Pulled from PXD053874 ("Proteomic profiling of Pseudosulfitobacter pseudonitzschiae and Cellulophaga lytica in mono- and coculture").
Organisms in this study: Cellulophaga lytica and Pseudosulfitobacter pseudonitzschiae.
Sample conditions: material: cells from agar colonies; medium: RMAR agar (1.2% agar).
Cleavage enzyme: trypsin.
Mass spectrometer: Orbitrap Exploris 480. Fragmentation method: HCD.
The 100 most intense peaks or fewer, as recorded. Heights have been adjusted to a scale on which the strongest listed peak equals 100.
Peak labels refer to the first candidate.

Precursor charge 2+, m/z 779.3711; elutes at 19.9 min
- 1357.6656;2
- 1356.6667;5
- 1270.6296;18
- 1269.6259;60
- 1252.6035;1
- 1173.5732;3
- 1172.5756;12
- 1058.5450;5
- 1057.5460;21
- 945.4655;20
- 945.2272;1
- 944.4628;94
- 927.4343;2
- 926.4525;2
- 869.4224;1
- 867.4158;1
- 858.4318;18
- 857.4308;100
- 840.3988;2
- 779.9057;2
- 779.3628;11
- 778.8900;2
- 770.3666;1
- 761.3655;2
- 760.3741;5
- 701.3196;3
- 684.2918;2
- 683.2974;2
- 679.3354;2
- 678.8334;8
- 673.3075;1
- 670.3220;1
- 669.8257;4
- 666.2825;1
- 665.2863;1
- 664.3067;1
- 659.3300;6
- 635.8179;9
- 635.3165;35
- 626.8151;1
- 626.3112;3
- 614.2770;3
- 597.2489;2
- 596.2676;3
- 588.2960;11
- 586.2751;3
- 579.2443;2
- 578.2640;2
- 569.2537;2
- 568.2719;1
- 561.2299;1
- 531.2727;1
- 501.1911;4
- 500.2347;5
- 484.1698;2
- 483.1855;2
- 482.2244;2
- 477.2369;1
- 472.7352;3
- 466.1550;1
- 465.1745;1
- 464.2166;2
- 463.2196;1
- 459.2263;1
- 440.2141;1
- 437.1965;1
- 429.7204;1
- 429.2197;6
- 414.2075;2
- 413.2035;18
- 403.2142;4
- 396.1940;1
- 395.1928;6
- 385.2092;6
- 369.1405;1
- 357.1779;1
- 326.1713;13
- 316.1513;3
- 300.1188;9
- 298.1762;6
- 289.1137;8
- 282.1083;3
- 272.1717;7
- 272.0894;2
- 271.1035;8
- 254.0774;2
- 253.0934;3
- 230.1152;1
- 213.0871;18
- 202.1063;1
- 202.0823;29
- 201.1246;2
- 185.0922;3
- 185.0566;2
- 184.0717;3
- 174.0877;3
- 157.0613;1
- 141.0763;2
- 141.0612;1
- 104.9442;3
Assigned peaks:
- y2 +PR, 272.17
- y3 +M, 403.21
- y4 +Q, 531.27
- y5 +G, 588.30
- y6 +A, 659.33
- y7 +T, 760.37
- y8 +P, 857.43
- y8^2, 429.22
- y9 +S, 944.46
- y9^2, 472.74
- y10 +I, 1057.55
- y11 +D, 1172.58
- y12 +P, 1269.63
- y12^2, 635.32
- y13 +S, 1356.67
- y13^2, 678.83
- b2 +NS, 202.08
- b3 +S, 289.11
- b5 +PD, 501.19
- b6 +I, 614.28
- y8-NH3, 840.40
- y9-H2O, 926.45
- y9-NH3, 927.43
- y9-NH3^2, 464.22
- y12-NH3, 1252.60
- y12-H2O^2, 626.31
- y13-H2O^2, 669.83
- b2-H2O, 184.07
- b2-NH3, 185.06
- b3-H2O, 271.10
- b3-NH3, 272.09
- b4-NH3, 369.14
- b5-H2O, 483.19
- b5-NH3, 484.17
- b6-H2O, 596.27
- b6-NH3, 597.25
- b7-H2O, 683.30
- a2, 174.09
- p-H2O^2, 770.37
- internal SP, 185.09
- internal IS, 201.12
- internal PD, 213.09
- internal TAG, 230.12
- internal SPD-H2O, 282.11
- internal ISP, 298.18
- internal SPD, 300.12
- internal DIS, 316.15
- internal PDI, 326.17
- internal SPTA, 357.18
- internal SPDI, 413.20
- internal SPDI+i, 414.21
- y8^2+i, 429.72
- y12-H2O^2+i, 626.82
- y12^2+i, 635.82
- y13-H2O^2+i, 670.32
- y13^2+i, 679.34
- y8+i, 858.43
- y9+i, 945.47
- y10+i, 1058.55
- y11+i, 1173.57
- y12+i, 1270.63
- y13+i, 1357.67
Proposed peptide: NSSPDISPTAGQMPR
Confidence: firm, 99%
Mods: none
Molecular formula: C63H104N20O24S
Share of listed intensity explained: 88%
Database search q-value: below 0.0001
Protein match: 3-methyl-2-oxobutanoate dehydrogenase (2-methylpropanoyl-transferring) (Celly_2779, F0RB19)
Organism: Cellulophaga lytica